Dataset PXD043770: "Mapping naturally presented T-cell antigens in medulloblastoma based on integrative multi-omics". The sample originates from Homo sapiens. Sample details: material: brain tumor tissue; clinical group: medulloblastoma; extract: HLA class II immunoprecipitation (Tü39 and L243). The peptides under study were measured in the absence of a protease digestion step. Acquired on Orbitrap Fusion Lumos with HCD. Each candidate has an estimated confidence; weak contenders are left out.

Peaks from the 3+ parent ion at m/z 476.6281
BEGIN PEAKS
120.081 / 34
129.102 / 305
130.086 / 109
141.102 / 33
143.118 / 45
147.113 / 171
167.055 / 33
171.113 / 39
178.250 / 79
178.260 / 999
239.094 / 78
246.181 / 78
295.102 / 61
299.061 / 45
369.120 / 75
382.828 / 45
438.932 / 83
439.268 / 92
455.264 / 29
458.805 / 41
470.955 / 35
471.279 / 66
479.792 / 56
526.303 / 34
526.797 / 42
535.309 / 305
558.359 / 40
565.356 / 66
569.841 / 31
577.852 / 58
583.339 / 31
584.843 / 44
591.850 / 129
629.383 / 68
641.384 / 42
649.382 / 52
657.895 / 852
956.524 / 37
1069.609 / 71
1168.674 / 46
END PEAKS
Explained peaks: y1 +K at 147.113, y2 +V at 246.181, y5 +AQL at 558.359, y10 2+ at 565.356, y11 2+ +Q at 629.383, y12 2+ +G at 657.895, y12 3+ at 438.932, b2 +IG at 171.113, b9 2+ at 471.279, b10 +Q at 1069.609, b10 2+ at 535.309, b11 2+ +L at 591.850, b12 2+ +V at 641.384, y1-H2O at 129.102, y1-NH3 at 130.086, y12-NH3 2+ at 649.382, b10-H2O 2+ at 526.303, b10-NH3 2+ at 526.797, b11-NH3 2+ at 583.339, a2 at 143.118, parent-NH3 3+ at 470.955, y12 3+ iso1 at 439.268
Candidates, best first:
  IGQKRSTVAQLVK (0.99)
Elemental formula: C62H114N20O18
Theoretical neutral mass: 1426.8620 Da
Precursor error: +0.3 ppm
Share of listed intensity explained: 60%
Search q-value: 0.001
Protein: ATP synthase F(1) complex subunit alpha, mitochondrial (ATP5F1A, P25705)
Location: 249-261
Taxon: Homo sapiens
Neutral mass: 1426.862 Da
Order taken from the database: K4-V8